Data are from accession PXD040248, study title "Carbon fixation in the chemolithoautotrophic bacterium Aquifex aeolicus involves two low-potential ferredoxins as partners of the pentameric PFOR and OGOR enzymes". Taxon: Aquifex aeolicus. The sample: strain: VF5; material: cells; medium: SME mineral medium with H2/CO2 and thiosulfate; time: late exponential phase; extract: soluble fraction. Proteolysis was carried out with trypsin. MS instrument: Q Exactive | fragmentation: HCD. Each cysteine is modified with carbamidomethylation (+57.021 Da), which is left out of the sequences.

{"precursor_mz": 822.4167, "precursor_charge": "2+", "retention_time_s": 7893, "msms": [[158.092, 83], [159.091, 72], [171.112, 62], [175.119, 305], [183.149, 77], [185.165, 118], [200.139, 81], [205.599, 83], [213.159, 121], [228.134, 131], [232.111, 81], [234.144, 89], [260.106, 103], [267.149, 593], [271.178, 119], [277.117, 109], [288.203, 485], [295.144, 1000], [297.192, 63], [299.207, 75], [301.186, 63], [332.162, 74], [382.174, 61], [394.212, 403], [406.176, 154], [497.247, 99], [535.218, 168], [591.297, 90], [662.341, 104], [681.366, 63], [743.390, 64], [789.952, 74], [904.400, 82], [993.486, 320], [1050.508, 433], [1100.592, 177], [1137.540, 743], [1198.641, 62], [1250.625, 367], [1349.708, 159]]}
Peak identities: 185.165 internal VL-28 | 213.159 internal VL | 234.144 y2 | 267.149 a2 | 295.144 b2 | 332.162 internal PSF | 394.212 b3 | 497.247 y9^2 | 591.297 y5 | 662.341 y6 | 993.486 y9 | 1050.508 y10 | 1137.540 y11 | 1250.625 y12
Interpretation: FFVLSGPSFAEEVSK
Probability: 99%
Also possible: none
Modifications: none; Formula: C78H114N16O23; Error: -3.3 ppm; Share of listed intensity explained: 60%; From protein: Glycerol-3-phosphate dehydrogenase [NAD(P)+] (gpsA, O67555); Location: 122-136; Neutral mass: 1642.819 Da